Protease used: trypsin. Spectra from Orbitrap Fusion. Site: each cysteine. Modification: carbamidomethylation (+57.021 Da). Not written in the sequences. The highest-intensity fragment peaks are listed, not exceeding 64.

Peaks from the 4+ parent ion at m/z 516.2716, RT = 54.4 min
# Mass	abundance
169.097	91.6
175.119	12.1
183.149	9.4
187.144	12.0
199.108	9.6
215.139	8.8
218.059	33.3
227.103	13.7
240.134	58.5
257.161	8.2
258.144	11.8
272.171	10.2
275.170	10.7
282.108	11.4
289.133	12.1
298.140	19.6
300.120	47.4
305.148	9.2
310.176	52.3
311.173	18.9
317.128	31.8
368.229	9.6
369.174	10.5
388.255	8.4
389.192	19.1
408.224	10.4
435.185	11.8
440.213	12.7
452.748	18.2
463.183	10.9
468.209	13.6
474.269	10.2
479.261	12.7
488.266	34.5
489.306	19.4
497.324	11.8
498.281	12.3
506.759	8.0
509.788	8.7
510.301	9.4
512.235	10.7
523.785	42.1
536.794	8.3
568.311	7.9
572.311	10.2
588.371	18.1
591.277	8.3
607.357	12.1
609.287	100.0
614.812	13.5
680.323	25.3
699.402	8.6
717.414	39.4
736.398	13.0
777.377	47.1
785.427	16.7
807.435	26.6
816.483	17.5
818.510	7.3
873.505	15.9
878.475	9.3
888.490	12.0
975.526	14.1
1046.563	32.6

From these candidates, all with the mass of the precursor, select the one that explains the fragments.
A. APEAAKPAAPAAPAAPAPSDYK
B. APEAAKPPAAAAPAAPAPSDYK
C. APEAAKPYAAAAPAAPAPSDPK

Best fit: A

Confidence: 0.99
Ions assigned:
m/z 169.097: b2
m/z 199.108: internal PE-CO
m/z 227.103: internal PE
m/z 240.134: internal PAA
m/z 282.108: internal PSD-H2O
m/z 298.140: b3
m/z 300.120: internal PSD
m/z 305.148: y5(2+)
m/z 310.176: y2
m/z 311.173: internal AAPA
m/z 368.229: internal AAKP
m/z 369.174: b4
m/z 389.192: y7(2+)
m/z 408.224: internal PAAPA
m/z 440.213: b5
m/z 452.748: b10(2+)
m/z 463.183: internal PSDY
m/z 468.209: internal PAPSD
m/z 479.261: b11-H2O(2+)
m/z 488.266: b11(2+)
m/z 512.235: y4
m/z 523.785: b12(2+)
m/z 568.311: b6
m/z 572.311: b13(2+)
m/z 591.277: y5-H2O
m/z 609.287: y5
m/z 680.323: y6
m/z 736.398: b8
m/z 777.377: y7
m/z 807.435: b9
m/z 975.526: b11
m/z 1046.563: b12
Another precursor seems to contribute: CGVEVTLQK (2+), giving b2 218.059, y2 275.170, b3 317.128, y3 388.255, y4 489.306, y5 588.371, y6 717.414, y7 816.483, y8 873.505